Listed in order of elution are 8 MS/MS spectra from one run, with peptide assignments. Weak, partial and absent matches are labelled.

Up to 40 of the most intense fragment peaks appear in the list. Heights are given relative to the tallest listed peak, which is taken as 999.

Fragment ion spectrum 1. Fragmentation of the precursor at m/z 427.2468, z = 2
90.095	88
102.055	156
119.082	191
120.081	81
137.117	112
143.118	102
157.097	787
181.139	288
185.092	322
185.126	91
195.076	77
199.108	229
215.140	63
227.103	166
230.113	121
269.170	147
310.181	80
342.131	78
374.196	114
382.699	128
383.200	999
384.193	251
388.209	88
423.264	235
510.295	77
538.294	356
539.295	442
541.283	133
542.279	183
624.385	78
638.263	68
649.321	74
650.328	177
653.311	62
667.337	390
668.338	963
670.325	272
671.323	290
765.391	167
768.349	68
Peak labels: no assignments
Candidates, best first: unidentified

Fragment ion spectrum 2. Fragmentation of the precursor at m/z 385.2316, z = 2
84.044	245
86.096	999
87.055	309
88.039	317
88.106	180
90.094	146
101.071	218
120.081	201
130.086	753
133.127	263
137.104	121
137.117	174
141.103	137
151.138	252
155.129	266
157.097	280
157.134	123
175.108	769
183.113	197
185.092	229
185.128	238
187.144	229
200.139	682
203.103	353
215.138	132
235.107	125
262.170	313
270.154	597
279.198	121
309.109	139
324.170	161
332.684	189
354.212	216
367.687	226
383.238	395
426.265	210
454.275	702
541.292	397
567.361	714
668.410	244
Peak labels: y1 at 155.129; y2 at 270.154; y3 at 383.238; y4 at 454.275; y5 at 567.361; y6 at 668.410; b2 at 203.103; y1-H2O at 137.117; b2-H2O at 185.092; a2 at 175.108; int. LA-CO at 157.134; int. LA at 185.128; int. TL-CO at 187.144; int. TL at 215.138; immonium L/I at 86.096; immonium D at 88.039
Candidates, best first: {"TTLALDK(+8.01)": "99%"}
Mods: a heavy SILAC label on K7 | Formula: C27[13C]6H60N6[15N]2O12 | Share of listed intensity explained: 52%

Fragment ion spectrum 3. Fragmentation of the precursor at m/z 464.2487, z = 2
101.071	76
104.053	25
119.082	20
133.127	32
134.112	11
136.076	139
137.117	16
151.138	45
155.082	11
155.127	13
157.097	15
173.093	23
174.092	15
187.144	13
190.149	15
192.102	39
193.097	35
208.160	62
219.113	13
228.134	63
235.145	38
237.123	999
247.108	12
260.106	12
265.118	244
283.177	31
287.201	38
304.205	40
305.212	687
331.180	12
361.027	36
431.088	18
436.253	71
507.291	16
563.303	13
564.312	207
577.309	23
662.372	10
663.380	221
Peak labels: y1 at 151.138; y2 at 208.160; y3 at 305.212; y4 at 436.253; y5 at 507.291; y6 at 564.312; y7 at 663.380; b2 at 265.118; y1-H2O at 133.127; y1-NH3 at 134.112; y2-H2O at 190.149; y3-H2O at 287.201; b2-H2O at 247.108; a2 at 237.123; int. PG at 155.082; int. VG at 157.097; int. VGA at 228.134; int. GAM at 260.106; immonium M at 104.053; immonium Y at 136.076
Candidates, best first: {"TYVGAMPGK(+4.03)": "99%"}
Mods: a SILAC label on K9 | Formula: C41H62[2H]4N10O12S | Share of listed intensity explained: 86%

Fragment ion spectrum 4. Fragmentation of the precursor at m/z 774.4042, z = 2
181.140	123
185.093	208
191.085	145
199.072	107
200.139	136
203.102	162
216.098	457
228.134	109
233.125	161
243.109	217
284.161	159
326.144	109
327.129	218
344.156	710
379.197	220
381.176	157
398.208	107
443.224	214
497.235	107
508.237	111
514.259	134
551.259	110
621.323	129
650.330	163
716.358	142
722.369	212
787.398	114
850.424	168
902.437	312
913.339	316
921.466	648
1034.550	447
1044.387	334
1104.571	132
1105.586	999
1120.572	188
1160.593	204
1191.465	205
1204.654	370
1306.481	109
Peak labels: y2 at 379.197; y3 at 508.237; y4 at 621.323; y5 at 722.369; y6 at 850.424; y7 at 921.466; y8 at 1034.550; y9 at 1105.586; y10 at 1204.654; b2 at 216.098; b3 at 344.156; b4 at 443.224; b5 at 514.259; b2-NH3 at 199.072; b3-H2O at 326.144; b3-NH3 at 327.129; b5-NH3 at 497.235; int. QV-CO at 200.139; int. QV at 228.134; int. NQ at 243.109
Candidates, best first: {"TNQVAIAQTLEC[+125.0477]K[+4.0251]": "90%"}

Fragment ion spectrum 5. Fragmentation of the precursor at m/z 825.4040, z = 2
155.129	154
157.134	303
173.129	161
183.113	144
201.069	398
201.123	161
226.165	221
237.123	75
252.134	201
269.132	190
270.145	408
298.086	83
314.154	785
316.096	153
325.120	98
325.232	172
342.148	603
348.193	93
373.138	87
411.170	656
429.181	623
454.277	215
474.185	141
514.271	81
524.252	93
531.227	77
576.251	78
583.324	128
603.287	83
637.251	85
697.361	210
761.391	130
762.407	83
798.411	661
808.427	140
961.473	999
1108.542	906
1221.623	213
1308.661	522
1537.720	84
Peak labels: y1 at 155.129; y2 at 226.165; y3 at 325.232; y4 at 454.277; y5 at 583.324; y6 at 697.361; y7 at 798.411; y8 at 961.473; y9 at 1108.542; y10 at 1221.623; y11 at 1308.661; b2 at 342.148; b3 at 429.181; b3-H2O at 411.170; b4-H2O at 524.252; a2 at 314.154; int. SL-CO at 173.129; int. SL-H2O at 183.113; int. SL at 201.123; int. C[+125.0477]S-H2O at 298.086; int. C[+125.0477]S at 316.096; int. SLF at 348.193; int. NEE at 373.138; int. TNEE at 474.185; int. C[+125.0477]SLF at 576.251
Candidates, best first: {"LC[+125.0477]SLFYTNEEVAK[+8.0142]": "90%"}

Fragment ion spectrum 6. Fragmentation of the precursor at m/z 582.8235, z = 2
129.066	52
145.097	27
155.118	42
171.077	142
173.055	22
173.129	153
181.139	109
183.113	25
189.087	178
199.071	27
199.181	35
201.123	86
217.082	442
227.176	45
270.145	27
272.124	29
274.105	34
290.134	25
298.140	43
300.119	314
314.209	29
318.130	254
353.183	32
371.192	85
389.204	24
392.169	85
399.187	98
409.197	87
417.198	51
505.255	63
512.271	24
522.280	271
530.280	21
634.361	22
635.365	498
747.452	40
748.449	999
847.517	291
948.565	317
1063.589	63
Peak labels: y1 at 181.139; y2 at 409.197; y3 at 522.280; y4 at 635.365; y5 at 748.449; y6 at 847.517; y7 at 948.565; y8 at 1063.589; b2 at 217.082; b3 at 318.130; b4 at 417.198; b5 at 530.280; y2-NH3 at 392.169; y3-NH3 at 505.255; b2-H2O at 199.071; b3-H2O at 300.119; b4-H2O at 399.187; b5-H2O at 512.271; a2 at 189.087; a3 at 290.134; a4 at 389.204; int. TV-CO at 173.129; int. TV-H2O at 183.113; int. LI-CO at 199.181; int. TV at 201.123; int. LI at 227.176; int. TVL at 314.209
Candidates, best first: {"TDTVLILC[+125.0477]R[+6.0201]": "90%"}

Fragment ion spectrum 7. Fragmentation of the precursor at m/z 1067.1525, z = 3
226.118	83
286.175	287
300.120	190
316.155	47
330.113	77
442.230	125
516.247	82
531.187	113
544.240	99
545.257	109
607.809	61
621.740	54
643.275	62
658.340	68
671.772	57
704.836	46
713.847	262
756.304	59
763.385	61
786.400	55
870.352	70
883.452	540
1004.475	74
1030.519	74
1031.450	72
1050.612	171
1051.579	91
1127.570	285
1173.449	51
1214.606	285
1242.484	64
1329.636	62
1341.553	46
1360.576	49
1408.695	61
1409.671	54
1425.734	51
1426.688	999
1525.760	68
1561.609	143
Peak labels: y2 at 286.175; y5 at 545.257; y6 at 658.340; y8 at 786.400; y9 at 883.452; y9²⁺ at 442.230; y10 at 1030.519; y11 at 1127.570; y12 at 1214.606; y12²⁺ at 607.809; y13 at 1329.636; y14 at 1426.688; y14²⁺ at 713.847; y15 at 1525.760; y15²⁺ at 763.385; b2 at 330.113; b4 at 531.187; b6 at 756.304; b7 at 870.352; b10 at 1173.449; b14 at 1561.609; y14-NH3 at 1409.671; y14-H2O²⁺ at 704.836; b11-H2O at 1242.484; b12-H2O at 1341.553; int. PQ at 226.118; int. PDS at 300.120; int. PDSPF at 544.240
Candidates, best first: {"TC[+125.0477]NSPQNSTDSVSDIVPDSPFPGALGSDTR[+10.0083]": "90%"}

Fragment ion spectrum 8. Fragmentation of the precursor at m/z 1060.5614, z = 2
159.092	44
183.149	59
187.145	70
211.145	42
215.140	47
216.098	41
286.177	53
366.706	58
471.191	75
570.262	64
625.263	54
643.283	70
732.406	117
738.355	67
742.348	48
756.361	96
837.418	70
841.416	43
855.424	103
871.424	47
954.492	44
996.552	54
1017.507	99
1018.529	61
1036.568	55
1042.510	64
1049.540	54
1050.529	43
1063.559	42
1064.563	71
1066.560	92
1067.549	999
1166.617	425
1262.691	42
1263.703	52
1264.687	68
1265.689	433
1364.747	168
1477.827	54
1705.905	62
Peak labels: y8 at 871.424; y10 at 1067.549; y11 at 1166.617; y12 at 1265.689; y13 at 1364.747; y14 at 1477.827; y15 at 1705.905; b3 at 286.177; b5 at 643.283; b6 at 756.361; b7 at 855.424; b8 at 954.492; y10-H2O at 1049.540; y10-NH3 at 1050.529; b5-H2O at 625.263; b6-H2O at 738.355; b7-H2O at 837.418; int. SQ at 216.098; int. IEC[+125.0477] at 471.191; int. EC[+125.0477]LV at 570.262
Candidates, best first: {"TAIEC[+125.0477]LVVVPVSQASANQR[+10.0083]": "90%"}

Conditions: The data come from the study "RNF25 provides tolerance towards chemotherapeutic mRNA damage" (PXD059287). The sample is from Homo sapiens. The digesting enzyme was trypsin. Instrument and fragmentation method: Q Exactive Plus, HCD.